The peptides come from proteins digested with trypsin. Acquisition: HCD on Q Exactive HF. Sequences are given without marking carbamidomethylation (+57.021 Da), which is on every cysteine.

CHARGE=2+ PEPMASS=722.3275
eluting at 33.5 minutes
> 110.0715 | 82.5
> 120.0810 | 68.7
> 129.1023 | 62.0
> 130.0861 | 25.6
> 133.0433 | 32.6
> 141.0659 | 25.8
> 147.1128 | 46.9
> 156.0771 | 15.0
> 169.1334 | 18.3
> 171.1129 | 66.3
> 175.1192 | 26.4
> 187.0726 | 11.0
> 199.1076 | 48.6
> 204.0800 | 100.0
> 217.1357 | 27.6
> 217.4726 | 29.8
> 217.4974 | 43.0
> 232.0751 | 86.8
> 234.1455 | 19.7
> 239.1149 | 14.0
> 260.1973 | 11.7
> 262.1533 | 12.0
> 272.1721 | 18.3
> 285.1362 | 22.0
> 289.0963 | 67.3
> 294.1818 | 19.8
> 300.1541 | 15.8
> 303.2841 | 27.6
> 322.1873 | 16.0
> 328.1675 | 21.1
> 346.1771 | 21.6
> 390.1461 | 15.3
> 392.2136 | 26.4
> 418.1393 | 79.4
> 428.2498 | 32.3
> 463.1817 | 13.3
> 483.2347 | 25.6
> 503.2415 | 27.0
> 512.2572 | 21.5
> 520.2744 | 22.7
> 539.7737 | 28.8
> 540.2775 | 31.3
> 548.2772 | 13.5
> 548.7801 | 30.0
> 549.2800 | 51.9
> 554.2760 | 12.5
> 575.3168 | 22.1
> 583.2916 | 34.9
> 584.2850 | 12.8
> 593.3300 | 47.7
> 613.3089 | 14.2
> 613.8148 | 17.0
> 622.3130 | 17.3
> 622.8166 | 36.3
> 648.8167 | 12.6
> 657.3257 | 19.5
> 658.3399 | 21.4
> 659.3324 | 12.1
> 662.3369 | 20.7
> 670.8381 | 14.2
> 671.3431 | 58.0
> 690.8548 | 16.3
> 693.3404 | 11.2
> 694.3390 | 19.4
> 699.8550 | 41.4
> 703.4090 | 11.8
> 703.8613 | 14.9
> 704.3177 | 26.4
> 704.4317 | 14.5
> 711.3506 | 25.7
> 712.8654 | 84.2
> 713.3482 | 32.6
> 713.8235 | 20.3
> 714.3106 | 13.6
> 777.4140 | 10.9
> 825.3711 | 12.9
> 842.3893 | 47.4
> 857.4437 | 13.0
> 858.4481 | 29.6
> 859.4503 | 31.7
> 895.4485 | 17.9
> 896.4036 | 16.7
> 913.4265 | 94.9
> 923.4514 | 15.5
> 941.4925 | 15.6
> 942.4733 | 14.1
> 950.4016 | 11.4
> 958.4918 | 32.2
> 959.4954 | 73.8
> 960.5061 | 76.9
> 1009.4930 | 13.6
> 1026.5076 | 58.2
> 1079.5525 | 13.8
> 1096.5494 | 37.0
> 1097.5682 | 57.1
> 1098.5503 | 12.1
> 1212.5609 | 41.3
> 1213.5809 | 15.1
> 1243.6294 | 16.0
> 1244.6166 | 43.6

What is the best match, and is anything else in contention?
CAGEIAMQANNHK, 99%

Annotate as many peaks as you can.
147.11 (y1), 512.26 (y4), 583.29 (y5), 711.35 (y6), 842.39 (y7), 913.43 (y8), 1026.51 (y9), 1212.56 (y11), 232.08 (b2), 289.10 (b3), 418.14 (b4), 129.10 (y1-18), 130.09 (y1-17), 825.37 (y7-17), 896.40 (y8-17), 1009.49 (y9-17), 133.04 (a1), 204.08 (a2), 713.82 (prec-17(2+)), 300.15 (int GEI), 110.07 (immonium H)
Probable co-eluting peptide: TPFHTSLHQGTSK, charge 2, m/z 720.87; its peaks: 199.11 (b2), 234.15 (y2), 346.18 (b3), 392.21 (y4), 483.23 (b4), 520.27 (y5), 584.29 (b5), 657.33 (y6), 857.44 (y8), 958.49 (y9)